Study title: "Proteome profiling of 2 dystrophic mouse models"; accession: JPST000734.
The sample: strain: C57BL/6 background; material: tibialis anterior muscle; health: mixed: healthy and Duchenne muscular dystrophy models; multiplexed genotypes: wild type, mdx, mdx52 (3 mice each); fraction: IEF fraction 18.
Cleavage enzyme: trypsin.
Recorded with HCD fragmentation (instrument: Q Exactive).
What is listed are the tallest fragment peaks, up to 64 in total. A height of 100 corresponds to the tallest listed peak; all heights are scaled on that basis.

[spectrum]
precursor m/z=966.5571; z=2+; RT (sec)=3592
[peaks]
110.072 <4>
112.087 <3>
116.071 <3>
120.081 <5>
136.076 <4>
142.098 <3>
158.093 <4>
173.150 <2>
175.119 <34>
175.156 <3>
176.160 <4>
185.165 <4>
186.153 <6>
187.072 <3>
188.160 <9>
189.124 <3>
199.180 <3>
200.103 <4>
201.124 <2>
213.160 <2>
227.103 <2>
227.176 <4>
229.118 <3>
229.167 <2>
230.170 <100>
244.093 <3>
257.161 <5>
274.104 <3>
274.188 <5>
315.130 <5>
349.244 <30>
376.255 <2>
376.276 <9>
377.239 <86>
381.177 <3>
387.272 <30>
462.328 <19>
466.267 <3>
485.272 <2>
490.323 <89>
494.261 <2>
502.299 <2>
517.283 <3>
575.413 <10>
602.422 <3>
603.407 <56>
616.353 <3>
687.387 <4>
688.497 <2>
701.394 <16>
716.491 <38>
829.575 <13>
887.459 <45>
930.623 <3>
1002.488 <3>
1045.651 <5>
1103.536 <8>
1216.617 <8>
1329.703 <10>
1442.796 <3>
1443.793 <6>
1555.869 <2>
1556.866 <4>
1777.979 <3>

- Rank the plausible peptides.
  1) [TMT6plex]-FLILITDGEAQDIVR (0.99)

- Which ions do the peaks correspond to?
  - y1, 175.12
- y2, 274.19
- y3, 387.27
- y4, 502.30
- y6, 701.39
- y8, 887.46
- y9, 1002.49
- y10, 1103.54
- y11, 1216.62
- y12, 1329.70
- y13, 1442.80
- y14, 1555.87
- b1, 377.24
- b2, 490.32
- b3, 603.41
- b4, 716.49
- b5, 829.58
- b6, 930.62
- b7, 1045.65
- y1-17, 158.09
- y2-17, 257.16
- y4-17, 485.27
- a1, 349.24
- a2, 462.33
- a3, 575.41
- a4, 688.50
- int(IV-28), 185.17
- int(GE), 187.07
- int(LI-28), 199.18
- int(AQ), 200.10
- int(DI-28), 201.12
- int(IV), 213.16
- int(LI), 227.18
- int(DI), 229.12
- int(QD), 244.09
- int(TDG), 274.10
- int(AQD), 315.13
- Imm-R-17, 112.09
- Imm-F, 120.08
- intact tag, 230.17
- y14 iso1, 1556.87